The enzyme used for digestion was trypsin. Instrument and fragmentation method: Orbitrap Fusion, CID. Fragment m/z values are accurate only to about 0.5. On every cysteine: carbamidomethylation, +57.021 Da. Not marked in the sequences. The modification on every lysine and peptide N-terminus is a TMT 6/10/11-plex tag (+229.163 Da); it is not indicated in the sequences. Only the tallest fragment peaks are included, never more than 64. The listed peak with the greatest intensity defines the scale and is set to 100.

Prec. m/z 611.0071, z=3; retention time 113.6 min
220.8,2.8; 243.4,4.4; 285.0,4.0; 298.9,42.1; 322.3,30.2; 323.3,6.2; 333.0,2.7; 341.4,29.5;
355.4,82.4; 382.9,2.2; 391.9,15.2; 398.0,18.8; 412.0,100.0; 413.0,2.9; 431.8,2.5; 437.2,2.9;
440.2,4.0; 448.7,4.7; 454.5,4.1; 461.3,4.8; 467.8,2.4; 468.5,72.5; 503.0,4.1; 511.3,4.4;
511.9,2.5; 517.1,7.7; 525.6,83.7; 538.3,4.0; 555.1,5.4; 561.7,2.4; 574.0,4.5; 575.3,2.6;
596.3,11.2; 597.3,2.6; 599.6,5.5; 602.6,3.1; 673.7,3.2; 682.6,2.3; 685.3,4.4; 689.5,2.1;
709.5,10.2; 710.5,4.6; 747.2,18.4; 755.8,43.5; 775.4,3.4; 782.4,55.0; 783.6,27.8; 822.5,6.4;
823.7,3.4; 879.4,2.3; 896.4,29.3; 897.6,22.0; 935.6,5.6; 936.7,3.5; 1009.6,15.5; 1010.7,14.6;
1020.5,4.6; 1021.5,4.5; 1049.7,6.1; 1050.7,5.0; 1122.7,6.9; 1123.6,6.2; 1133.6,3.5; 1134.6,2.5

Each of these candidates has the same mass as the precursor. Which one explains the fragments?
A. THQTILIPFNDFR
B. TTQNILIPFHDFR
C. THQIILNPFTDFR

Which one? C, THQIILNPFTDFR.

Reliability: 99%
Identified fragments: b3²⁺ 298.9, y2 322.3, b4²⁺ 355.4, y6²⁺ 391.9, b5²⁺ 412.0, y3 437.2, y7²⁺ 448.7, b6²⁺ 468.5, b7²⁺ 525.6, y4 538.3, b8²⁺ 574.0, b3 596.3, b3 M+1 597.3, y11²⁺ 682.6, y5 685.3, b4 709.5, b4 M+1 710.5, b11-NH3²⁺ 747.2, b11²⁺ 755.8, y6 782.4, y6 M+1 783.6, b5 822.5, b5 M+1 823.7, y7-NH3 879.4, y7 896.4, b6 935.6, b6 M+1 936.7, y8 1009.6, b7 1049.7, b7 M+1 1050.7, y9 1122.7